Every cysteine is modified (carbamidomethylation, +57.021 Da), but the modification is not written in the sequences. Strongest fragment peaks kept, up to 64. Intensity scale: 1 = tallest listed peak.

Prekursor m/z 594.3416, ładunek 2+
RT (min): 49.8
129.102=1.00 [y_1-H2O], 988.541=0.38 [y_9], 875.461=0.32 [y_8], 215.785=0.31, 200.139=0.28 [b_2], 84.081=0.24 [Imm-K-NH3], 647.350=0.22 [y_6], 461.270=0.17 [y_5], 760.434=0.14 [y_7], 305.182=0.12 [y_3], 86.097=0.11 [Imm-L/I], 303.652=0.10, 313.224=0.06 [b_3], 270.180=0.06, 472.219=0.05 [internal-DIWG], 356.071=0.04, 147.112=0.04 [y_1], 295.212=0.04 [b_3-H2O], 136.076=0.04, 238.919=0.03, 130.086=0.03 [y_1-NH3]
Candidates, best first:
1) AKIDIWGVGTK (near certain)
Precursor error: -2.0 ppm
Share of listed intensity explained: 85%
Backbone bonds with an ion: 7 of 10
Source protein: Nicotinate phosphoribosyltransferase (IGS65_005590, A0AAX1K0Z5)
Species: Streptococcus mutans
Measured neutral mass: 1186.669 Da

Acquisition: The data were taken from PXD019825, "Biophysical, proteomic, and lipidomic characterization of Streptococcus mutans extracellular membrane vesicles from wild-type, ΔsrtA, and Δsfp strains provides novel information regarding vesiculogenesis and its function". Sample source (organism): Streptococcus mutans serotype C. Sample details: material: cytoplasmic membrane; medium: Terleckyj defined medium; genotype: sfp deletion. Proteins were cut into peptides with trypsin. Instrument of acquisition: Q Exactive HF.